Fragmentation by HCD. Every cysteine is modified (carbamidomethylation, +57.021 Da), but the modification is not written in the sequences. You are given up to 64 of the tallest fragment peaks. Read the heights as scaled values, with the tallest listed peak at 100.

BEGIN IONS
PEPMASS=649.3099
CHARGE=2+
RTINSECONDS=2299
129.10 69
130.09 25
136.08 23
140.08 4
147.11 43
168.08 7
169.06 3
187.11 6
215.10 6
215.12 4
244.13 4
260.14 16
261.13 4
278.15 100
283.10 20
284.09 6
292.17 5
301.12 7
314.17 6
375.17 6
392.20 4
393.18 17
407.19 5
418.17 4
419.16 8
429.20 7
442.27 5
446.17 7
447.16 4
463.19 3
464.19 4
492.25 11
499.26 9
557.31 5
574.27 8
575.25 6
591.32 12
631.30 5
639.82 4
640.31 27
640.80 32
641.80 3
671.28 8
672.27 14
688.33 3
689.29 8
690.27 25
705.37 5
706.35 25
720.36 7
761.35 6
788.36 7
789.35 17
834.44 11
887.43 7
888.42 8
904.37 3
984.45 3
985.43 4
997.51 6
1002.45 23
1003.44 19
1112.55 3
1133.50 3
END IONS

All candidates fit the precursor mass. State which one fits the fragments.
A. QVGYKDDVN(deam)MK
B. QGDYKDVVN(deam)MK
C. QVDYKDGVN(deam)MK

Option B, QGDYKDVVN(deam)MK. For the b and y ions, the match counts are 4 for A, 12 for B and 5 for C.

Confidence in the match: 0.99
Fragment assignments: 129.10 -> y(1)-H2O, 130.09 -> y(1)-NH3, 136.08 -> Imm-Y, 147.11 -> y(1), 168.08 -> b(2)-H2O, 169.06 -> b(2)-NH3, 187.11 -> internal DV-CO, 215.10 -> internal DV, 244.13 -> internal KD, 260.14 -> y(2)-H2O, 261.13 -> y(2)-NH3, 278.15 -> y(2), 283.10 -> b(3)-H2O, 284.09 -> b(3)-NH3, 292.17 -> internal YK, 301.12 -> b(3), 314.17 -> internal DVV, 375.17 -> y(3)-H2O, 393.18 -> y(3), 407.19 -> internal DYK, 429.20 -> internal DVVN(deam), 442.27 -> internal KDVV, 446.17 -> b(4)-H2O, 447.16 -> b(4)-NH3, 464.19 -> b(4), 492.25 -> y(4), 499.26 -> y(8)++, 574.27 -> b(5)-H2O, 575.25 -> b(5)-NH3, 591.32 -> y(5), 640.31 -> p-H2O++, 640.80 -> p-NH3++, 688.33 -> y(6)-H2O, 689.29 -> b(6)-H2O, 690.27 -> b(6)-NH3, 706.35 -> y(6), 788.36 -> b(7)-H2O, 789.35 -> b(7)-NH3, 834.44 -> y(7), 887.43 -> b(8)-H2O, 888.42 -> b(8)-NH3, 997.51 -> y(8), 1002.45 -> b(9)-H2O, 1003.44 -> b(9)-NH3, 1112.55 -> y(9), 1133.50 -> b(10)-H2O